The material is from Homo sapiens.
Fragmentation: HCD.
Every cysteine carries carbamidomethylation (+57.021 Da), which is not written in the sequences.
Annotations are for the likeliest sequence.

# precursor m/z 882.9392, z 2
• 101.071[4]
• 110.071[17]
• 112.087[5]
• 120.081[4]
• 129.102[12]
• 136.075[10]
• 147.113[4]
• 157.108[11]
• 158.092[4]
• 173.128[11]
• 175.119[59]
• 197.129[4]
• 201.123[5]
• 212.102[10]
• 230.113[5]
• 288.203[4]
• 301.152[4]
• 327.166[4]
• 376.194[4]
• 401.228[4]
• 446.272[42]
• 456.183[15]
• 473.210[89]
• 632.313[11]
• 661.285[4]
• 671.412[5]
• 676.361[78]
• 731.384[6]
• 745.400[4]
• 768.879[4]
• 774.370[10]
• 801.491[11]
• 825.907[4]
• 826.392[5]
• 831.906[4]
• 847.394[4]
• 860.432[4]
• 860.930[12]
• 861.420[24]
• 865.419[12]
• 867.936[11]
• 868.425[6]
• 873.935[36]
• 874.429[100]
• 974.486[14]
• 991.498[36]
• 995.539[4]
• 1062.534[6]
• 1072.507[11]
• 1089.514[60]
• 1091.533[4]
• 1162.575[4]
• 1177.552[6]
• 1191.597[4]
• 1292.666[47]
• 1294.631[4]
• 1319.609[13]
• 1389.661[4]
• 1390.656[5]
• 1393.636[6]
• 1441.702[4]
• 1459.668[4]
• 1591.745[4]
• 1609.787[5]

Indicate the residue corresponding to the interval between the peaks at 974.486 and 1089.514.
The difference is 115.028, which corresponds to aspartate (D), residue mass 115.027.

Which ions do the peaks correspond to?
  112.087 imm. R-NH3
  157.108 y1-H2O
  158.092 y1-NH3
  173.128 SI-CO internal
  175.119 y1
  201.123 SI internal
  288.203 y2
  446.272 y4
  456.183 b5-NH3
  473.210 b5
  661.285 b7
  676.361 y6
  774.370 b8
  873.935 prec-H2O(2+)
  874.429 prec-NH3(2+)
  974.486 b10
  991.498 y9
  1089.514 b11
  1292.666 y12
  1319.609 b13
  1390.656 b14
  1459.668 b15-H2O
  1591.745 y16-NH3

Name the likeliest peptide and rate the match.
- RGSGDTSISIDTEASIR (secure, 99%)

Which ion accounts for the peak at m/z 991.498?
The peak at m/z 991.498 belongs to y9, i.e. the last 9 residues (SIDTEASIR), charge 1+.

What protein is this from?
Leucine-rich repeat flightless-interacting protein 1 (LRRFIP1, Q32MZ4), residues 118 to 134.